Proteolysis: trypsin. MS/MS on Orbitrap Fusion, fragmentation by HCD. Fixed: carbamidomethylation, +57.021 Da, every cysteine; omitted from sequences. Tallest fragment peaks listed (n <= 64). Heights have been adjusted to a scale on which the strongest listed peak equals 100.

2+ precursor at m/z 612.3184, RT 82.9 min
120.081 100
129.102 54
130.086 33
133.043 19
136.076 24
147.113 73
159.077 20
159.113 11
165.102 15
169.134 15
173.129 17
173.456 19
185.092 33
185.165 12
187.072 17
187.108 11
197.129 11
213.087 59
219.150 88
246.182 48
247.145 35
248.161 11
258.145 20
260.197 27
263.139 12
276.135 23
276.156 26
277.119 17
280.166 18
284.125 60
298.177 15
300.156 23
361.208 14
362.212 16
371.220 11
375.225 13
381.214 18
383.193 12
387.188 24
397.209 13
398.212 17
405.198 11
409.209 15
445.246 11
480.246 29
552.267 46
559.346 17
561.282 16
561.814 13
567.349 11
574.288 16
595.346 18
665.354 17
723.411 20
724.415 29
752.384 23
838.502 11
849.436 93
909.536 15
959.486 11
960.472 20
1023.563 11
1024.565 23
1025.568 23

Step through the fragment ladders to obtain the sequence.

Converting the precursor at m/z 612.3184 (2+) to neutral mass gives 1222.622 Da.

y ions in order from the C-terminus, measured from water plus a proton (19.018):
y1 147.113: +128.095 = K
y2 276.156: +129.043 = E
y3 405.198: +129.042 = E
y4 552.267: +147.069 = F
y5 665.354: +113.087 = L/I
y6 752.384: +87.030 = S
y7 849.436: +97.052 = P
From the last y ion up to MH+: 374.19 = a gap of unknown composition

What the steps support is {374.19}PSLFEEK; they leave the rest open. L is written for L/I.

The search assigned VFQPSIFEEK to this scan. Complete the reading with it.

The gap of 374.19 is VFQ, calculated 374.195.
The peptide's calculated mass is 1222.623 Da.

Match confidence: 99%
Matched peaks: 120.08 is F immonium; 849.44 is y7+; 219.15 is a2+; 147.11 is y1+; 129.10 is y1-H2O+; 552.27 is y4+; 247.15 is b2+; 130.09 is y1-NH3+; 185.09 is int PS; 480.25 is y8-H2O++; 276.16 is y2+; 387.19 is y3-H2O+; 752.38 is y6+; 276.14 is int FQ; 960.47 is y8-NH3+; 258.15 is y2-H2O+; 280.17 is int PSI-H2O; 665.35 is y5+; 277.12 is int FE; 574.29 is int PSIFE; 298.18 is int PSI; 405.20 is y3+; 959.49 is y8-H2O+; 445.25 is int PSIF